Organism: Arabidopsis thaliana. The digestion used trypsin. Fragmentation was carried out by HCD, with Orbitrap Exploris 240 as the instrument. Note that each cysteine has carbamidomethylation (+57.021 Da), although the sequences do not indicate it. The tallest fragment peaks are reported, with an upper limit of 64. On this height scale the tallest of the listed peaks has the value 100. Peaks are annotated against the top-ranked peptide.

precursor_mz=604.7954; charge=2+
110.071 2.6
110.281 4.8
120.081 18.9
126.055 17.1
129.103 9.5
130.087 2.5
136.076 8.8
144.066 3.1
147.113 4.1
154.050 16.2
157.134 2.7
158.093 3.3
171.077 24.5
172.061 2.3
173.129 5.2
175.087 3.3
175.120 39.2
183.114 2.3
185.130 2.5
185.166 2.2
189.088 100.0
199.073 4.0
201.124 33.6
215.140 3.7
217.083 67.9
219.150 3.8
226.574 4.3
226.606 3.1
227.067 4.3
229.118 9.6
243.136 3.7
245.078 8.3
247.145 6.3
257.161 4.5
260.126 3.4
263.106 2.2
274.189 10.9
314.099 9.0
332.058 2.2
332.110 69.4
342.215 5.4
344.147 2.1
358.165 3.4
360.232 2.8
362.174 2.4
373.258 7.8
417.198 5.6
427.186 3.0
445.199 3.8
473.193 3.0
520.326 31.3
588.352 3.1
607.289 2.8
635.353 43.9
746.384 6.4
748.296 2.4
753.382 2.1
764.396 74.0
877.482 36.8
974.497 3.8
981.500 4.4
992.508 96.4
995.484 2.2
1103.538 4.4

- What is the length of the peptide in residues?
  Peptide length = 10 residues.

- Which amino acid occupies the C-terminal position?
  Arginine (R).

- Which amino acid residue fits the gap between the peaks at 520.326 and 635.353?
  Observed difference: 115.027. Matching residue: aspartate (D). Residue mass: 115.027.

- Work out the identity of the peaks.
  - 175.120: y1
- 274.189: y2
- 373.258: y3
- 520.326: y4
- 635.353: y5
- 764.396: y6
- 877.482: y7
- 992.508: y8
- 217.083: b2
- 332.110: b3
- 445.199: b4
- 158.093: y1-NH3
- 257.161: y2-NH3
- 746.384: y6-H2O
- 974.497: y8-H2O
- 1103.538: y9-H2O
- 199.073: b2-H2O
- 314.099: b3-H2O
- 427.186: b4-H2O
- 189.088: a2
- 417.198: a4
- 201.124: internal-DL-CO
- 215.140: internal-LE-CO
- 219.150: internal-FV-CO
- 227.067: internal-ED-H2O
- 229.118: internal-DL
- 243.136: internal-LE
- 245.078: internal-ED
- 247.145: internal-FV
- 263.106: internal-DF
- 358.165: internal-EDL
- 362.174: internal-DFV
- 473.193: internal-DLED
- 120.081: immonium F

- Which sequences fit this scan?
  * SEDLEDFVVR [very strong, 99%]